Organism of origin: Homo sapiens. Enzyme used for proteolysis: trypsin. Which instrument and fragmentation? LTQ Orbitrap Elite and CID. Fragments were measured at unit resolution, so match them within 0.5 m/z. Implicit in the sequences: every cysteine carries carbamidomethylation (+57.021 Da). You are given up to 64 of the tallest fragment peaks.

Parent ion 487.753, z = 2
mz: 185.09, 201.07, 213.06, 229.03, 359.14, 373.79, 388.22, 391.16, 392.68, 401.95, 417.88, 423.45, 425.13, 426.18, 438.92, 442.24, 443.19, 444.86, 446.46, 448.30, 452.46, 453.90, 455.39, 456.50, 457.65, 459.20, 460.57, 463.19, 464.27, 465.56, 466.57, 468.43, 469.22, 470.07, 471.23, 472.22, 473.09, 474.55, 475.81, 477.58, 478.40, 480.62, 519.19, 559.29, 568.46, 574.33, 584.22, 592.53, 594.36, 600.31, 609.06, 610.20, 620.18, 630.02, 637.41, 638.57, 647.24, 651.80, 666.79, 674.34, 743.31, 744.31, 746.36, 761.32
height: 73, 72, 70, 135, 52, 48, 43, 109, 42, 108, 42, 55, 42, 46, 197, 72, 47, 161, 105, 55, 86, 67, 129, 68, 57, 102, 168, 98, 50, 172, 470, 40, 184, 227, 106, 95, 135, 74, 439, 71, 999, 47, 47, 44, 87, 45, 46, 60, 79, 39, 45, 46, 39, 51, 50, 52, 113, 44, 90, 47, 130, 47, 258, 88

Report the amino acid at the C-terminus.
K, that is, lysine.

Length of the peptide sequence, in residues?
8 amino acid residues.

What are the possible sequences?
VEVQQPM[Oxidation]K - probable

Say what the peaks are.
391.16 is y3 | 519.19 is y4 | 647.24 is y5 | 746.36 is y6 | 229.03 is b2 | 584.22 is b5 | 201.07 is a2 | 478.40 is p-H2O++

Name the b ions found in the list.
b2 and b5.

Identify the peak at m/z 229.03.
m/z 229.03 is labelled b2, which refers to the first 2 residues (VE), charge 1+.